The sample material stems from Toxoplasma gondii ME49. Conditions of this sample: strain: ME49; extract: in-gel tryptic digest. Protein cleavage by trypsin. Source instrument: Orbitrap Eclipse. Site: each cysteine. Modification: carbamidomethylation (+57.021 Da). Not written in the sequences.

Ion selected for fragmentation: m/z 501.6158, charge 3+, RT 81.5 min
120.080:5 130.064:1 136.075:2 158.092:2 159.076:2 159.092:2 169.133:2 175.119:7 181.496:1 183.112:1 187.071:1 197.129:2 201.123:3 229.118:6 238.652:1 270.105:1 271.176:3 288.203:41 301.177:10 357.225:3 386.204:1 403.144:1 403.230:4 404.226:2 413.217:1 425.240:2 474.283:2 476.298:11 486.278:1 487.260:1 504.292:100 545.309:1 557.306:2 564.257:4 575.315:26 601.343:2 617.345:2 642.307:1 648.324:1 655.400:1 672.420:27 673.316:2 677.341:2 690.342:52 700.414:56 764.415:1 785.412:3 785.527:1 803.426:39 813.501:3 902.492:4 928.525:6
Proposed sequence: RLSFPVLDATDLR
Est. probability: 99%
Molecular formula: C67H111N19O20 | Calculated mass: 1501.8253 Da | Share of listed intensity explained: 93% | Cleavages seen: 9 of 12 | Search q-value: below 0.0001 | Source protein: Rhoptry protein ROP13 (ROP13, A0A125YIL1) | Position in protein: 201-213 | Organism: Toxoplasma gondii | Measured neutral mass: 1501.826 Da
Ion assignments:
y1+: 175.12
y2+: 288.20
y3+: 403.23
y5+: 575.32
y6+: 690.34
y7+: 803.43
y8+: 902.49
b3+: 357.23
b4+: 504.29
b5+: 601.34
b5++: 301.18
b6+: 700.41
b7+: 813.50
b8+: 928.53
y1-NH3+: 158.09
y2-NH3+: 271.18
y3-NH3+: 386.20
y5-H2O+: 557.31
y6-NH3+: 673.32
y7-H2O+: 785.41
b4-H2O+: 486.28
a4+: 476.30
a6+: 672.42
internal DA-CO: 159.08
internal PV-CO: 169.13
internal LS-H2O: 183.11
internal DA: 187.07
internal PV: 197.13
internal LS: 201.12
internal LD: 229.12
internal DATD: 403.14
internal PVLD: 425.24
F immonium: 120.08